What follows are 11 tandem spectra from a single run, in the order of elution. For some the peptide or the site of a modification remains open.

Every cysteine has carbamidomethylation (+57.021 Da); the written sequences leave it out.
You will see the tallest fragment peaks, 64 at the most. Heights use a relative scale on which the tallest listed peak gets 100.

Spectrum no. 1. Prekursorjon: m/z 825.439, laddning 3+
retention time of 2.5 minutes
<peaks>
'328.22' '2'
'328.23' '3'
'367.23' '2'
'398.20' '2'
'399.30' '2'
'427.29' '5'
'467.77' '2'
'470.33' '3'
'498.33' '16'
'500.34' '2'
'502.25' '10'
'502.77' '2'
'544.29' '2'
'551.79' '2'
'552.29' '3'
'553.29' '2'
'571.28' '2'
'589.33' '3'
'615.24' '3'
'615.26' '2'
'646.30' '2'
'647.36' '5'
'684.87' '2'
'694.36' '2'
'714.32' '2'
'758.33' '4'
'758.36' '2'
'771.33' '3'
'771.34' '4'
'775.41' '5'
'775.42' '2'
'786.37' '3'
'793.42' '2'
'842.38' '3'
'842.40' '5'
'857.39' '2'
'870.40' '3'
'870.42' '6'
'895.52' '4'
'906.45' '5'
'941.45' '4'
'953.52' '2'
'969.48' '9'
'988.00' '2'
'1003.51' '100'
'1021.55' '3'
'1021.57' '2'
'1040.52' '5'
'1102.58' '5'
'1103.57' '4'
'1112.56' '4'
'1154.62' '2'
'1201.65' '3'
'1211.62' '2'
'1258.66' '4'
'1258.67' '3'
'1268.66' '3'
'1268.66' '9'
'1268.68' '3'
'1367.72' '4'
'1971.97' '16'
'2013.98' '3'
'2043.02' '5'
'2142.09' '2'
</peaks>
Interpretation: no reliable match

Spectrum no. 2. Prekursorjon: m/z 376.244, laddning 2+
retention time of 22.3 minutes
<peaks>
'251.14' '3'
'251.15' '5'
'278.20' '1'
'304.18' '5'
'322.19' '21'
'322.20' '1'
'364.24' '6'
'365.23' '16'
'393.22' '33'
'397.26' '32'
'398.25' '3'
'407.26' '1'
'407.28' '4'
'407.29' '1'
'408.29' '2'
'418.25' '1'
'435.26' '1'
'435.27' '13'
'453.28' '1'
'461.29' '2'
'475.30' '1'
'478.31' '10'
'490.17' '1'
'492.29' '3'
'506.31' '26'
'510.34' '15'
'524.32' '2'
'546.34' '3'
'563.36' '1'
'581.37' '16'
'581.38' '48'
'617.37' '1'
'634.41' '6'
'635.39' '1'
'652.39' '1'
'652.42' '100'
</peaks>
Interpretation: VAALHLK
Confidence: 95%
Modifications: none; Calculated monoisotopic mass: 750.4752 Da
Interpreted peaks: 251.15 is int(LH) | 322.19 is int(ALH) | 364.24 is int(LHL) | 393.22 is int(AALH) | 397.26 is y(3) | 435.27 is int(ALHL) | 492.29 is b(5) | 510.34 is y(4) | 581.38 is y(5) | 635.39 is y(6)-NH3 | 652.42 is y(6)

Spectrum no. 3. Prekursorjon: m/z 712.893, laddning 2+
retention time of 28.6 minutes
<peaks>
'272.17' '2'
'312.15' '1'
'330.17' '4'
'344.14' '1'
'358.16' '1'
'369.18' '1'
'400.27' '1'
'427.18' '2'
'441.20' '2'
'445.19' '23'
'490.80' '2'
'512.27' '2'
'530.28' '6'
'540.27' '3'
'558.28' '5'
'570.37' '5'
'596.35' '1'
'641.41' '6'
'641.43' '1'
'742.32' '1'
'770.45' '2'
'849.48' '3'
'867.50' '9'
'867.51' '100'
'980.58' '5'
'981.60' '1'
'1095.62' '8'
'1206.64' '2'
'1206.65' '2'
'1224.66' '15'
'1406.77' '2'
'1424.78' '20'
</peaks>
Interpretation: none found

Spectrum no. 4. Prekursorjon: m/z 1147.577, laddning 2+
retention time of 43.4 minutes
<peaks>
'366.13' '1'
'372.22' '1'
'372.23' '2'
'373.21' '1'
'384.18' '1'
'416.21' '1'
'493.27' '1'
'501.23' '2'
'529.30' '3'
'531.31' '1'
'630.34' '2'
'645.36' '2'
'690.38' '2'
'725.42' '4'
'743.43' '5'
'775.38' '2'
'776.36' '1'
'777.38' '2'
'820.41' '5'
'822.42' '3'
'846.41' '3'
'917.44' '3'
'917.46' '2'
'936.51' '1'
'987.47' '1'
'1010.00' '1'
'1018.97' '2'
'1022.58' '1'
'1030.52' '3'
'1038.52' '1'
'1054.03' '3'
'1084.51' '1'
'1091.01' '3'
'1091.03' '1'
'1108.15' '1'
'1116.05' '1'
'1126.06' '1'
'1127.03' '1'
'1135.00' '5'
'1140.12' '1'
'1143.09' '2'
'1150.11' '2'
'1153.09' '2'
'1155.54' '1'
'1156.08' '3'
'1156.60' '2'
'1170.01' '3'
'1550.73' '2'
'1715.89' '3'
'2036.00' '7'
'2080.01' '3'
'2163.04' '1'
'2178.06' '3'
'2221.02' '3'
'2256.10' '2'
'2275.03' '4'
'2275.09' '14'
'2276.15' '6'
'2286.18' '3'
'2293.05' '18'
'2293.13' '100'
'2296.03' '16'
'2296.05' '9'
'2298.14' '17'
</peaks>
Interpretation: no peptide assigned
Part of the spectrum fits: ITSQVTLNGNAYIAASGCVPQK/2 at m/z 1146.59, with 372.22 is y(3) | 529.30 is b(5) | 630.34 is b(6) | 743.43 is b(7) | 775.38 is y(7) | 846.41 is y(8)

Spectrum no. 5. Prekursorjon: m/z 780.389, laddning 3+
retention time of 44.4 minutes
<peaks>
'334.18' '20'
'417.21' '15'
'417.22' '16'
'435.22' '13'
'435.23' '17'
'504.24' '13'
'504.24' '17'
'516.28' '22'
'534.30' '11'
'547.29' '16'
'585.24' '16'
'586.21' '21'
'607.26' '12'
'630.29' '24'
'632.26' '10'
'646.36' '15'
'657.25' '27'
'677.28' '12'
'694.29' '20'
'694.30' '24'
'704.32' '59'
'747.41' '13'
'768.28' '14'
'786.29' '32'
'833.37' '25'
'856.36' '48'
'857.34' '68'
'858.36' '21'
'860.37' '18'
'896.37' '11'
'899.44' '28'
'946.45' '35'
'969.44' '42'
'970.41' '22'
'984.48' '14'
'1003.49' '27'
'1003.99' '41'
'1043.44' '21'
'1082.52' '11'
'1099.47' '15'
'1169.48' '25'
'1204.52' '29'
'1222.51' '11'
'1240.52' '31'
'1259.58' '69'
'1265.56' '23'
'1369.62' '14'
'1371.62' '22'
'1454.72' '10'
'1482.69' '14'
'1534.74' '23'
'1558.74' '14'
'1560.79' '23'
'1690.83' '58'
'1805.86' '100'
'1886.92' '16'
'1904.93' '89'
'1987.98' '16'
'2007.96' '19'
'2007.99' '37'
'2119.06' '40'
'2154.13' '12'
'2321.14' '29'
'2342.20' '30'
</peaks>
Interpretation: unknown
Part of the spectrum fits: TGSFGSSASNFGSALIYTCGNNK/3 at m/z 780.69, with 856.36 is y(7) | 896.37 is b(10) | 969.44 is y(8) | 1043.44 is b(11) | 1082.52 is y(9) | 1371.62 is b(15) | 1558.74 is y(14)

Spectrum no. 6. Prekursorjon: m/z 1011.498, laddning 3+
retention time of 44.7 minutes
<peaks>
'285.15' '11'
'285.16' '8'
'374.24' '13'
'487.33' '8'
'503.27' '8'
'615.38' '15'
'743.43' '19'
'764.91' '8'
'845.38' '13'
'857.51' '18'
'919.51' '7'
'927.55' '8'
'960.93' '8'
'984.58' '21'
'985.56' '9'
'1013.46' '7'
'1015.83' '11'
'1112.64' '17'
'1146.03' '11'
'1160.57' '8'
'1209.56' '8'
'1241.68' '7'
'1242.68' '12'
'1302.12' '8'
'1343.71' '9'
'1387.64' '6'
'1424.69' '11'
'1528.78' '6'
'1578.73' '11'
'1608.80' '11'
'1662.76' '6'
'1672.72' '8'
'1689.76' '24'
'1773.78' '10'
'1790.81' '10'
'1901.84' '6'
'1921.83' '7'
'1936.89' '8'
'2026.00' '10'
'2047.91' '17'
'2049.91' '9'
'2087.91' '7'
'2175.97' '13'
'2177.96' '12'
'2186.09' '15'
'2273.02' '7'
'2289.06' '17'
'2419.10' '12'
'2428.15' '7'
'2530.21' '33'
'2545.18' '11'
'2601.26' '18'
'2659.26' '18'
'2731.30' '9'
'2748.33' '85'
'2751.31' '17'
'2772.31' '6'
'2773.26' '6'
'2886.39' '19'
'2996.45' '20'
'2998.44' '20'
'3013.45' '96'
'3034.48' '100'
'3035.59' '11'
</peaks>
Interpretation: no confident match
Part of the spectrum fits: NGIFATNEWKNDNGQTEQGALQQLNIK/3 at m/z 1011.17, with 285.15 is b(3) | 374.24 is y(3) | 487.33 is y(4) | 503.27 is b(5) | 615.38 is y(5) | 984.58 is y(9) | 1112.64 is y(10) | 1241.68 is y(11) | 1689.76 is b(15) | 1790.81 is b(16) | 2047.91 is b(18) | 2175.97 is b(20) | 2289.06 is b(21) | 2545.18 is b(23) | 2772.31 is b(25)

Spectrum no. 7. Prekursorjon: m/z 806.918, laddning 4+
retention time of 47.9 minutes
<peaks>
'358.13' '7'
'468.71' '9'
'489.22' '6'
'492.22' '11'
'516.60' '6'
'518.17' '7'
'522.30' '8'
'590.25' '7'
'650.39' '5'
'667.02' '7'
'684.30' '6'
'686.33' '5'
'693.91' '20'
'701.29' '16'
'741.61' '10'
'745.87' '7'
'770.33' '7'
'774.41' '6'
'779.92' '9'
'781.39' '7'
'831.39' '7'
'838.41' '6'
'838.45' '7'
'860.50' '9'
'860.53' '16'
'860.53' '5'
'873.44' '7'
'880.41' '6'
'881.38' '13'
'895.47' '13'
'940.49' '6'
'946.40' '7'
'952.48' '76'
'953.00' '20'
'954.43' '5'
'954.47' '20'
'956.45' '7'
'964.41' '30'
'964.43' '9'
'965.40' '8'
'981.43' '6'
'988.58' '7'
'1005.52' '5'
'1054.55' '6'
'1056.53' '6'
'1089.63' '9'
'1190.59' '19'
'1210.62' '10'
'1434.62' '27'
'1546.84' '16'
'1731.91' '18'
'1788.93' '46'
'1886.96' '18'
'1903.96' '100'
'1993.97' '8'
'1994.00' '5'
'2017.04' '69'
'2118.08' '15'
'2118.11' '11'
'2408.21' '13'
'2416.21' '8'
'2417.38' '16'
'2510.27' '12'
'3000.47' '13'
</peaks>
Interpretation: none found
Part of the spectrum fits: LIPNNYTGAYTLNGGGACPSLTQPIKFEVK/4 at m/z 806.67, with 522.30 is y(4) | 650.39 is y(5) | 860.53 is y(7) | 873.44 is b(8) | 988.58 is y(8) | 1089.63 is y(9) | 1731.91 is y(16) | 1788.93 is y(17)

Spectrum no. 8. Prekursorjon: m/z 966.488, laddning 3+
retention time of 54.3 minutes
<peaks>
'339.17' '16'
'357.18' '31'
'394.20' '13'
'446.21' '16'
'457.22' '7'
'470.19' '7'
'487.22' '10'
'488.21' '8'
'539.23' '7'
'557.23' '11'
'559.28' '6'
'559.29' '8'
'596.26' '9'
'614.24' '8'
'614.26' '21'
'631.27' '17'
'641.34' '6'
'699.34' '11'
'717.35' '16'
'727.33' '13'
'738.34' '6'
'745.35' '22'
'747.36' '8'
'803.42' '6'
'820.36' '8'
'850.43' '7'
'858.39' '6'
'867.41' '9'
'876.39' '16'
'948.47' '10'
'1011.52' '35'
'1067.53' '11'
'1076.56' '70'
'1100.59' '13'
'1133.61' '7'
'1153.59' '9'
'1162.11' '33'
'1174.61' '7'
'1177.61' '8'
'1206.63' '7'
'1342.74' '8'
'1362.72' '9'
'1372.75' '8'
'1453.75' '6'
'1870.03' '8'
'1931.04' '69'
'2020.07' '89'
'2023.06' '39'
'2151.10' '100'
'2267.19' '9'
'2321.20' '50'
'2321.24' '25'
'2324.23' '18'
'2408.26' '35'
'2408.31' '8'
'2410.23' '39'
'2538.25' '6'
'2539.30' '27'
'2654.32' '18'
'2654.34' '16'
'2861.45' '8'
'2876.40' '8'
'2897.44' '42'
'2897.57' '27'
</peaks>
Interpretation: unassigned
Part of the spectrum fits: EINMSGIMPGNYIISVETQTQTVNKK/3 at m/z 965.82, with 357.18 is b(3) | 745.35 is b(7) | 876.39 is b(8) | 1362.72 is y(12) | 2020.07 is y(18) | 2151.10 is y(19) | 2408.26 is y(22) | 2539.30 is y(23)

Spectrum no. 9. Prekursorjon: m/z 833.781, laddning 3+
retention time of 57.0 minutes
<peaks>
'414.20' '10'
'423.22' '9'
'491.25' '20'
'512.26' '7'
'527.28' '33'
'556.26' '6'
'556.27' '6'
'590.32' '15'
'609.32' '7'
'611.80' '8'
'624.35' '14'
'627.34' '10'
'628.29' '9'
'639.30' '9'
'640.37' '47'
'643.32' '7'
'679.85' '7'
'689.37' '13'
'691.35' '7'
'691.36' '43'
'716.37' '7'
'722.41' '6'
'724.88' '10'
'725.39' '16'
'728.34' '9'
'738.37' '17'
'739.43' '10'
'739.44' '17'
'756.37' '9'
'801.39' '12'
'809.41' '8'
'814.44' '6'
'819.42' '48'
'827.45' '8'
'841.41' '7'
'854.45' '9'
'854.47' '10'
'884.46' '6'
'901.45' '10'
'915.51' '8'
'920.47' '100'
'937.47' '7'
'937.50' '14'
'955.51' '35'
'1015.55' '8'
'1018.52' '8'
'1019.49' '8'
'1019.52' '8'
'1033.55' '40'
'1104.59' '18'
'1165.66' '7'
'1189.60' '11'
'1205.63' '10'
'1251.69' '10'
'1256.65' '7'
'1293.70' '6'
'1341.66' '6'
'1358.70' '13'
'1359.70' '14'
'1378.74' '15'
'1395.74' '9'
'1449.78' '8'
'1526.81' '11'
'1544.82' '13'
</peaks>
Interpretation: unassigned

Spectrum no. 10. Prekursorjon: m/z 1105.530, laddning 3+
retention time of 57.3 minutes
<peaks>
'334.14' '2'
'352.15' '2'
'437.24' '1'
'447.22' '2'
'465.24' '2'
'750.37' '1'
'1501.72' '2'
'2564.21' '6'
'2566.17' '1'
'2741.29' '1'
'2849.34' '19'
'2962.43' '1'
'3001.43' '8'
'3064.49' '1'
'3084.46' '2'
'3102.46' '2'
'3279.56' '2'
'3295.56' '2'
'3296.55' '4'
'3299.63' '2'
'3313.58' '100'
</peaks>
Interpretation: no peptide assigned
Part of the spectrum fits: YSTLPTSPCGTFTYGQVEDYTINIASSGKR/3 at m/z 1105.20, with 352.15 is b(3) | 465.24 is b(4) | 750.37 is b(7) | 2564.21 is y(23) | 2849.34 is y(26) | 2962.43 is y(27)

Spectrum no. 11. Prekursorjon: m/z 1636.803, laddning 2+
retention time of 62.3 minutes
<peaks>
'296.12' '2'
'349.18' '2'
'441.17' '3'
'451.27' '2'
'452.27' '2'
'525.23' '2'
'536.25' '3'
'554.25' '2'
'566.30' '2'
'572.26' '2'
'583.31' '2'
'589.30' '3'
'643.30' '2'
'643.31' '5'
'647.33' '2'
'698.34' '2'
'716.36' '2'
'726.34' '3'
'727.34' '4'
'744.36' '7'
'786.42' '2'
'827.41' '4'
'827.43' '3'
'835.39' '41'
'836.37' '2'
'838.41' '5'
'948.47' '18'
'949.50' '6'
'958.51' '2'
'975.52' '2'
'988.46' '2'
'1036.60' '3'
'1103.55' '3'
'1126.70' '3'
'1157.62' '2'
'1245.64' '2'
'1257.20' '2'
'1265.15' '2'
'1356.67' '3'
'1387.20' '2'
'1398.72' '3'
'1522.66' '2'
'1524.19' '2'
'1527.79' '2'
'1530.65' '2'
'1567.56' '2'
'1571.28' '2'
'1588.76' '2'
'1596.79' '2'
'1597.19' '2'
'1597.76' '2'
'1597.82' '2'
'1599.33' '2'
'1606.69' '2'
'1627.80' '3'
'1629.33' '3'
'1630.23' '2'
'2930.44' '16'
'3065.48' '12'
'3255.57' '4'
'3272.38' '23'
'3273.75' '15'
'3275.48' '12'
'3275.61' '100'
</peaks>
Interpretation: no confident match

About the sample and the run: Organism: Chryseobacterium nematophagum. Enzyme: trypsin. Spectrometer: timsTOF HT.